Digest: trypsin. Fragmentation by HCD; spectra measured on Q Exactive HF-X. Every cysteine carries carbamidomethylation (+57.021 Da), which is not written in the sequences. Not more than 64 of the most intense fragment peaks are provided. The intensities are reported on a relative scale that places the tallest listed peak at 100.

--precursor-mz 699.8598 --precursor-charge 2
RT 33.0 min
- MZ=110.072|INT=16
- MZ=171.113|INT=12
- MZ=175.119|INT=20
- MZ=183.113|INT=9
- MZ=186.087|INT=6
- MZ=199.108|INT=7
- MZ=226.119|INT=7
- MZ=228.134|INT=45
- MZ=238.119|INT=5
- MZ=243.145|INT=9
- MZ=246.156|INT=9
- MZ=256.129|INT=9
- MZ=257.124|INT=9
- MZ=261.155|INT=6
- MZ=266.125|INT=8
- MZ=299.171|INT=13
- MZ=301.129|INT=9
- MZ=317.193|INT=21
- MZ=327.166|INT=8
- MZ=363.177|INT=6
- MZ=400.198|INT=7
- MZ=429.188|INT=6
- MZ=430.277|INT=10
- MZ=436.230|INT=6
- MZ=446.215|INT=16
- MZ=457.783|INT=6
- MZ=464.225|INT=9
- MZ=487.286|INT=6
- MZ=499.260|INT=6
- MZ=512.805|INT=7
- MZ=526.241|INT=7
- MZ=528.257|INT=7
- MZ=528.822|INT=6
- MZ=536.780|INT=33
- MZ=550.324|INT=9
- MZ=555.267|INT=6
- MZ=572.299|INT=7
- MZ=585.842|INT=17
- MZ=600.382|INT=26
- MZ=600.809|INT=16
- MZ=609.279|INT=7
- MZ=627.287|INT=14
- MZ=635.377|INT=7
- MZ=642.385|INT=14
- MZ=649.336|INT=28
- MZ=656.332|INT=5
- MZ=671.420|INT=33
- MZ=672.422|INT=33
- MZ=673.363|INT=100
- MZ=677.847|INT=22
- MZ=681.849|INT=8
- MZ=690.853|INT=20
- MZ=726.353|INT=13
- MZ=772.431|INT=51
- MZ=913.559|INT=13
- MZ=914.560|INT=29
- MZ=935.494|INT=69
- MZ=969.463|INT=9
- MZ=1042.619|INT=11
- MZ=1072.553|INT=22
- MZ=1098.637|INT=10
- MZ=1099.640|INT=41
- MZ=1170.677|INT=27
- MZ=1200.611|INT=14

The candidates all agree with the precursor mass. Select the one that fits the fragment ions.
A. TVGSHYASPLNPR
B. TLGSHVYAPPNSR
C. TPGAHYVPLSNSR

TPGAHYVPLSNSR (C). How many b and y ions match? 2 for A, 2 for B and 16 for C.

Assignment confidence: very strong, 99%
Peak identities: y1 = 175.119, y6 = 673.363, y7 = 772.431, y8 = 935.494, y9 = 1072.553, y9²⁺ = 536.780, y10²⁺ = 572.299, y11 = 1200.611, y11²⁺ = 600.809, y12²⁺ = 649.336, b2 = 199.108, b3 = 256.129, b4 = 327.166, b5 = 464.225, b6 = 627.287, b7 = 726.353, y6-NH3 = 656.332, b3-H2O = 238.119, b5-H2O = 446.215, b6-H2O = 609.279, a2 = 171.113, a3 = 228.134, a4 = 299.171, a5 = 436.230, p-H2O²⁺ = 690.853, int(PGA) = 226.119, int(GAH) = 266.125, int(HY) = 301.129, int(PGAH) = 363.177, int(HYV) = 400.198, int(GAHY) = 429.188, int(PGAHY) = 526.241, Imm-H = 110.072